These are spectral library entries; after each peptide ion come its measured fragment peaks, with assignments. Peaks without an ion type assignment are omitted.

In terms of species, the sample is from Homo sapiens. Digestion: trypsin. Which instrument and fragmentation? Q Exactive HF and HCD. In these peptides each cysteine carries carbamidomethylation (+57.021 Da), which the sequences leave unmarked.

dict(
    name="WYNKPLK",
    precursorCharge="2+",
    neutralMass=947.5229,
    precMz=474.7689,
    ions=[(129.102, 100, "y_1-H2O"), (130.086, 58, "y_1-NH3"), (136.076, 43, "Imm-Y"), (147.113, 80, "y_1"), (159.092, 96, "Imm-W"), (260.197, 16, "y_2"), (322.155, 21, "a_2"), (357.249, 51, "y_3"), (466.254, 12, "precursor-NH3++"), (599.388, 24, "y_5"), (672.313, 9, "b_5-NH3"), (762.449, 46, "y_6")]
)
Chance of being right: 98%

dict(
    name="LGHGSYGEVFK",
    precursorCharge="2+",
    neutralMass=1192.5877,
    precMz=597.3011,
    ions=[(120.081, 78, "Imm-F"), (129.102, 100, "y_1-H2O"), (130.086, 40, "y_1-NH3"), (136.076, 85, "Imm-Y"), (143.118, 11, "a_2"), (147.113, 77, "y_1"), (171.113, 14, "b_2"), (195.087, 34, "int. GH"), (221.092, 29, "int. YG"), (276.171, 10, "y_2-H2O"), (290.162, 9, "y_5++"), (294.181, 53, "y_2"), (308.172, 25, "b_3"), (393.249, 15, "y_3"), (512.247, 65, "y_9++"), (540.759, 20, "y_10++"), (588.298, 9, "precursor-H2O++"), (783.345, 9, "b_8-H2O"), (801.352, 26, "b_8"), (829.408, 14, "y_7"), (886.430, 60, "y_8"), (900.418, 20, "b_9")]
)
Chance of being right: 99%

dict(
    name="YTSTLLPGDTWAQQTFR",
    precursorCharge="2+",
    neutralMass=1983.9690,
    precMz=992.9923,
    ions=[(120.081, 11, "Imm-F"), (136.075, 49, "Imm-Y"), (175.119, 21, "y_1"), (215.139, 16, "int. TL"), (227.175, 12, "int. LL"), (237.123, 18, "a_2"), (247.107, 11, "b_2-H2O"), (265.118, 36, "b_2"), (284.160, 40, "int. STL-H2O"), (302.171, 16, "int. STL"), (328.223, 10, "int. TLL"), (334.139, 18, "b_3-H2O"), (403.219, 24, "int. TSTL"), (435.186, 41, "b_4-H2O"), (453.197, 15, "b_4"), (538.286, 31, "a_5"), (548.270, 40, "b_5-H2O"), (551.292, 11, "y_4"), (566.281, 21, "b_5"), (653.811, 36, "y_11++"), (661.354, 18, "b_6-H2O"), (710.353, 10, "y_12++"), (750.388, 23, "y_6"), (936.467, 17, "y_7"), (1037.515, 69, "y_8"), (1152.541, 15, "y_9"), (1209.562, 31, "y_10"), (1288.608, 14, "b_12-H2O"), (1289.595, 24, "y_11-NH3"), (1419.700, 100, "y_12"), (1532.784, 19, "y_13")]
)
Chance of being right: 99%

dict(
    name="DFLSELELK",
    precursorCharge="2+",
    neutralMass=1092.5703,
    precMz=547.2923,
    ions=[(120.081, 36, "Imm-F"), (129.102, 11, "y_1-H2O"), (130.086, 8, "y_1-NH3"), (147.113, 14, "y_1"), (173.129, 3, "int. LS-CO"), (201.123, 7, "int. LS"), (215.140, 2, "int. EL-CO"), (217.082, 7, "int. SE"), (233.165, 5, "int. FL-CO"), (235.108, 100, "a_2"), (242.187, 2, "y_2-H2O"), (243.134, 8, "int. EL"), (245.094, 7, "b_2-H2O"), (260.197, 13, "y_2"), (261.160, 3, "int. FL"), (263.103, 32, "b_2"), (312.156, 5, "int. LSE-H2O"), (330.165, 10, "int. LSE"), (371.228, 7, "y_3-H2O"), (376.188, 4, "b_3"), (389.240, 6, "y_3"), (459.209, 12, "int. SELE"), (502.324, 7, "y_4"), (631.365, 6, "y_5"), (718.398, 40, "y_6"), (831.482, 28, "y_7")]
)
Chance of being right: 99%

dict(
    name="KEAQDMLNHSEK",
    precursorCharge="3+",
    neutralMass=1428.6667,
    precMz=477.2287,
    ions=[(129.102, 100, "y_1-H2O"), (130.086, 44, "y_1-NH3"), (147.113, 61, "y_1"), (173.092, 13, "y_3-H2O++"), (258.145, 9, "b_2"), (363.188, 11, "y_3"), (500.246, 12, "y_4"), (555.242, 10, "b_5-NH3"), (572.266, 26, "b_5"), (614.288, 17, "y_5"), (727.374, 14, "y_6")]
)
Chance of being right: 99%

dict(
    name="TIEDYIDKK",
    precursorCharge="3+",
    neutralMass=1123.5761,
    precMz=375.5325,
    ions=[(129.102, 58, "y_1-H2O"), (130.086, 20, "y_1-NH3"), (136.076, 65, "Imm-Y"), (147.113, 38, "y_1"), (187.144, 100, "a_2"), (197.129, 6, "b_2-H2O"), (215.139, 30, "b_2"), (275.208, 35, "y_2"), (333.695, 6, "y_5++"), (390.235, 24, "y_3"), (408.140, 5, "int. EDY"), (446.724, 13, "y_7-H2O++"), (503.320, 11, "y_4"), (666.382, 13, "y_5"), (781.409, 11, "y_6"), (910.451, 8, "y_7")]
)
Chance of being right: 99%